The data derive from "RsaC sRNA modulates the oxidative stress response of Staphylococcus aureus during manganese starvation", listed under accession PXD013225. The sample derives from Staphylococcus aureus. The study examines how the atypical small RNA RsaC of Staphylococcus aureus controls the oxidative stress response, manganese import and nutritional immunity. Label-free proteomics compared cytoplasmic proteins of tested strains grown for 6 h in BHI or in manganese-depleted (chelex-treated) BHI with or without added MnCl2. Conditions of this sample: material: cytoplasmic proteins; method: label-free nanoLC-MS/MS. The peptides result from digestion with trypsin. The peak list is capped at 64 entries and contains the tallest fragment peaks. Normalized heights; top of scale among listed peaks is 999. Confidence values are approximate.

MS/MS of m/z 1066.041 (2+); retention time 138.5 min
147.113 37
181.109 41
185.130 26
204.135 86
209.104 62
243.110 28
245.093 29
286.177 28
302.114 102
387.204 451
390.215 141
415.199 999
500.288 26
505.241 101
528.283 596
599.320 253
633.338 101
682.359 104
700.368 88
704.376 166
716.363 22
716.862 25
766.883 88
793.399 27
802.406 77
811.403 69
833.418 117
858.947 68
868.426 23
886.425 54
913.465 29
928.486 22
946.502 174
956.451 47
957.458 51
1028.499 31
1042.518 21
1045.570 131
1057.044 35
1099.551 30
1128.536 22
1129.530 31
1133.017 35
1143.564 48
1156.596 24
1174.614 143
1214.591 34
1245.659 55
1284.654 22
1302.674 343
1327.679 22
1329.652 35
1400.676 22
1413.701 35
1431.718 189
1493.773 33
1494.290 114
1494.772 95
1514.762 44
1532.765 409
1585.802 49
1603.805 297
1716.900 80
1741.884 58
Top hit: FN[-17.0265]GILATEGAEVLEAKDWGK
Probability correct: 0.70
Measured neutral mass: 2130.067 Da
Marked peaks:
147.113 37 y1
181.109 41 unassigned
185.130 26 int(LA)
204.135 86 y2
209.104 62 unassigned
243.110 28 unassigned
245.093 29 b2
286.177 28 int(LAT)
302.114 102 b3
387.204 451 a4
390.215 141 y3
415.199 999 b4
500.288 26 a5
505.241 101 y4
528.283 596 b5
599.320 253 b6
633.338 101 y5
682.359 104 b7-H2O
700.368 88 b7
704.376 166 y6
716.363 22 y13(2+)
716.862 25 y13(2+) M+1
766.883 88 y14(2+)
793.399 27 y15-H2O(2+)
802.406 77 y15(2+)
811.403 69 b8-H2O
833.418 117 y7
858.947 68 y16(2+)
868.426 23 b9-H2O
886.425 54 unassigned
913.465 29 unassigned
928.486 22 y8-H2O
946.502 174 y8
956.451 47 unassigned
957.458 51 unassigned
1028.499 31 unassigned
1042.518 21 unassigned
1045.570 131 y9
1057.044 35 precursor-H2O(2+)
1099.551 30 unassigned
1128.536 22 unassigned
1129.530 31 unassigned
1133.017 35 unassigned
1143.564 48 unassigned
1156.596 24 y10-H2O
1174.614 143 y10
1214.591 34 unassigned
1245.659 55 y11
1284.654 22 y12-H2O
1302.674 343 y12
1327.679 22 unassigned
1329.652 35 unassigned
1400.676 22 unassigned
1413.701 35 y13-H2O
1431.718 189 y13
1493.773 33 unassigned
1494.290 114 unassigned
1494.772 95 unassigned
1514.762 44 y14-H2O
1532.765 409 y14
1585.802 49 y15-H2O
1603.805 297 y15
1716.900 80 y16
1741.884 58 b17